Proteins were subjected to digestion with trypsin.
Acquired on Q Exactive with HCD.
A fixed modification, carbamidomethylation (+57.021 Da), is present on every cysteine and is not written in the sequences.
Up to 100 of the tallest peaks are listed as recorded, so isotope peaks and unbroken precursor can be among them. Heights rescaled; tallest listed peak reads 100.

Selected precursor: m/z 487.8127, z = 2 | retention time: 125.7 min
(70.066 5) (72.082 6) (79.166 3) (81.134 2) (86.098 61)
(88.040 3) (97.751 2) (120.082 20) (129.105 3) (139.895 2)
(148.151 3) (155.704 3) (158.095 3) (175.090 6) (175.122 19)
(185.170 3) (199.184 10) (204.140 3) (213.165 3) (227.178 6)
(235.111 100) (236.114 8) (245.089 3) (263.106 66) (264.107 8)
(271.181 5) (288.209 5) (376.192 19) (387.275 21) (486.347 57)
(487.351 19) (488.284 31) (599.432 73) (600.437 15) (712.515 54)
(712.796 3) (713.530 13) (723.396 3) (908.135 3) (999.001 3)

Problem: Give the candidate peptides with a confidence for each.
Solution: DFLLVVLR
Est. probability: 0.95
Runners-up: none

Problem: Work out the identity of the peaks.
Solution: 235.111 [a2]; 599.432 [y5]; 263.106 [b2]; 86.098 [imm(L/I)]; 712.515 [y6]; 387.275 [y3]; 120.082 [imm(F)]; 376.192 [b3]; 175.122 [y1]; 600.437 [y5 isotope]; 199.184 [internal LL-CO]; 264.107 [b2 isotope]; 236.114 [a2 isotope]; 227.178 [internal LL]; 72.082 [imm(V)]; 288.209 [y2]; 271.181 [y2-NH3]; 88.040 [a1]; 158.095 [y1-NH3]

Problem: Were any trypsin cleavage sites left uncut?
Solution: Zero missed sites.

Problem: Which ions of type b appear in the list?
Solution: b2 and b3.

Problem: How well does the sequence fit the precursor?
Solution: Calculation gives m/z 487.8053, hence an error of +15.2 ppm.